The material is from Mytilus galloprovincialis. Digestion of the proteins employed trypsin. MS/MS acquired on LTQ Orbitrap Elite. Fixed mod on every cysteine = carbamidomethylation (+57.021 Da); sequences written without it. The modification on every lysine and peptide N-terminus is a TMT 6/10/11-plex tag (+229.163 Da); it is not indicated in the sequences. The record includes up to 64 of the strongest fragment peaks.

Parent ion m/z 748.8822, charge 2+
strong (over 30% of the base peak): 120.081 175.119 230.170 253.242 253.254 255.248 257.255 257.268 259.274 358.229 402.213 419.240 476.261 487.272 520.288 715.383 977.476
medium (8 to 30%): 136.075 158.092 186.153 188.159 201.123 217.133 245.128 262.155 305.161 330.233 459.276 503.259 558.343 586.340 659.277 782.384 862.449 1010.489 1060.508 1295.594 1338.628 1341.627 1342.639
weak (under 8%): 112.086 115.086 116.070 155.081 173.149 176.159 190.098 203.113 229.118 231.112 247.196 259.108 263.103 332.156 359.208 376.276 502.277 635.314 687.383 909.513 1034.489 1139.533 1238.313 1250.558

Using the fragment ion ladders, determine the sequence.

With m/z 748.8822 and charge 2+, the precursor has a neutral mass of 1495.750 Da.

Reading the y ions from the C-terminus, with water plus a proton (19.018) as the start:
y1 175.119: +156.101 = R
y3 419.240: +244.121 = a gap that could be F + P, or L/I + M
y4 520.288: +101.048 = T
y5 635.314: +115.026 = D
y6 782.384: +147.070 = F
y8 1010.489: +228.105 = a gap that could be D + L/I, or E + V, or M + P, or N + N
y9 1139.533: +129.044 = E
From the last y ion to the intact peptide (MH+): 357.22 = Q with the terminal +229.16

Starting from a proton (1.007), the b series reads from the N-terminus:
b1 358.229: +357.222 = Q with the terminal +229.16
b2 487.272: +129.043 = E
b3 586.340: +99.068 = V
b4 715.383: +129.043 = E
b5 862.449: +147.066 = F
b6 977.476: +115.027 = D

These singly charged ions give only part of the sequence: QEVEFDT[244.121]R.

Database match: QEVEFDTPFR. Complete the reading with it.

- PF: calculated 244.121, observed 244.121
Calculated mass 1495.751 Da; observed 1495.750 Da.

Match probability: 99%
Peak annotations: 175.119 y1+ | 419.240 y3+ | 520.288 y4+ | 635.314 y5+ | 782.384 y6+ | 1010.489 y8+ | 1139.533 y9+ | 358.229 b1+ | 487.272 b2+ | 586.340 b3+ | 715.383 b4+ | 862.449 b5+ | 977.476 b6+ | 158.092 y1-NH3+ | 305.161 y2-NH3+ | 402.213 y3-NH3+ | 502.277 y4-H2O+ | 503.259 y4-NH3+ | 1060.508 b7-H2O+ | 330.233 a1+ | 459.276 a2+ | 558.343 a3+ | 687.383 a4+ | 201.123 int EV-CO | 217.133 int PF-CO | 229.118 int EV | 245.128 int PF | 263.103 int FD | 112.086 imm R-NH3 | 120.081 imm F | 230.170 tag ion